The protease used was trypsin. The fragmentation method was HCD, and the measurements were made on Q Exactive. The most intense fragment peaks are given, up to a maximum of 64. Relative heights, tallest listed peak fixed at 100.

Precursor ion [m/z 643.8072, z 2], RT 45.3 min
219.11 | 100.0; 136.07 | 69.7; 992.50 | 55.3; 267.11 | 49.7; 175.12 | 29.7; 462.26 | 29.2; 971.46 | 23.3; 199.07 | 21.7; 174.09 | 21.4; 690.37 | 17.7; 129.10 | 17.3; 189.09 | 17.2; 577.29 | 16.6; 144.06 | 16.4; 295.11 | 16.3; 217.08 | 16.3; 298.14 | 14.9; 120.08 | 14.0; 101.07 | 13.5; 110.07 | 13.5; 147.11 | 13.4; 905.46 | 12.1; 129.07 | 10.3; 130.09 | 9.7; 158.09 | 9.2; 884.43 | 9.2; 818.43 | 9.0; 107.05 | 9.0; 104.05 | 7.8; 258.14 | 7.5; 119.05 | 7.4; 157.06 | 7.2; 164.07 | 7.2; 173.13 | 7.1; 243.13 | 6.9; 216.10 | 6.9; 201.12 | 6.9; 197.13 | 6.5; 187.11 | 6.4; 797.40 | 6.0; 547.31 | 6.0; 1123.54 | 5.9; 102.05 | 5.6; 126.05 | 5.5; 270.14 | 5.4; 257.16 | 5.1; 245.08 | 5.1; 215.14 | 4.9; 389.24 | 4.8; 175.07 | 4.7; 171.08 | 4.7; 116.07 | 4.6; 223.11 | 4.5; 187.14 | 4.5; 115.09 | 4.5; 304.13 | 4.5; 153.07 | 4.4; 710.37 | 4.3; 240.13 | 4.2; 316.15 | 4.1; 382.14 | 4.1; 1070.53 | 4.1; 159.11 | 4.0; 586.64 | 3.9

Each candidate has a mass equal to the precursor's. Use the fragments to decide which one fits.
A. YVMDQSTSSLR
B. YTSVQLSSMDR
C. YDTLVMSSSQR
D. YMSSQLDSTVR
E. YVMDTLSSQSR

The peptide is YMSSQLDSTVR (D).

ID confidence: 0.99
Explained peaks: 101.07 Q immonium, 104.05 M immonium, 136.07 Y immonium, 158.09 y1-NH3, 175.12 y1, 257.16 y2-NH3, 267.11 a2, 295.11 b2, 298.14 internal LDS-H2O, 316.15 internal LDS, 382.14 b3, 462.26 y4, 577.29 y5, 690.37 y6, 818.43 y7, 905.46 y8, 992.50 y9, 1123.54 y10